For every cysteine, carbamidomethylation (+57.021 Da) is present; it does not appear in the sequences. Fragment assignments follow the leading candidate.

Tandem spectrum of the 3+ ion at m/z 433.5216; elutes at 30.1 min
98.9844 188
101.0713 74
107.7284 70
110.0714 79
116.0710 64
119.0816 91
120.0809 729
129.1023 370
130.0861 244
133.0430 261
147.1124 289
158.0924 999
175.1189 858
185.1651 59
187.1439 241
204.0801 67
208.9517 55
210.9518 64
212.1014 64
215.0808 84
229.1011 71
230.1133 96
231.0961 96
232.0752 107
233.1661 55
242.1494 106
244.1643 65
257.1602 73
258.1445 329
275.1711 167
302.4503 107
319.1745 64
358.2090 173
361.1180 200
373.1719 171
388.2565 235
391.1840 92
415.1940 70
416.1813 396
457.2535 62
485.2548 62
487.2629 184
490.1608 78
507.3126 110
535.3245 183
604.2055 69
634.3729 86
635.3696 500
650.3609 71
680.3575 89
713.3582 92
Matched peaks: y1 +K 147.1124, y2 +Q 275.1711, y3 +I 388.2565, y4 +F 535.3245, b2 +CA 232.0752, b3 +E 361.1180, b4 +E 490.1608, b5 +N 604.2055, y1-H2O 129.1023, y1-NH3 130.0861, y2-H2O 257.1602, y2-NH3 258.1445, a1 133.0430, a2 204.0801, imm Q 101.0713, imm F 120.0809
Interpretation: CAEENCFIQK (confidence 0.99)
Molecular formula: C53H83N15O19S2
Monoisotopic mass: 1297.5431 Da
Error: -0.1 ppm
Cleavages seen: 8 of 9
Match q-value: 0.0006
Protein match: Complement C3 (C3, P01024)
Location: 1513-1522
Species: Homo sapiens
Measured neutral mass: 1297.543 Da

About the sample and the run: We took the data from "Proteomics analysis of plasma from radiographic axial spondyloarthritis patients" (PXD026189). The origin of the sample is Homo sapiens. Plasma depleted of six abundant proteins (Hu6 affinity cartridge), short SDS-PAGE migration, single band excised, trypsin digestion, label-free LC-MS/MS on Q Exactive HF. Sample conditions: material: depleted plasma; time: baseline; treatment: none (pre-treatment); clinical group: axial spondyloarthritis, responder. The peptides come from proteins digested with trypsin. The mass spectrometer was Q Exactive HF.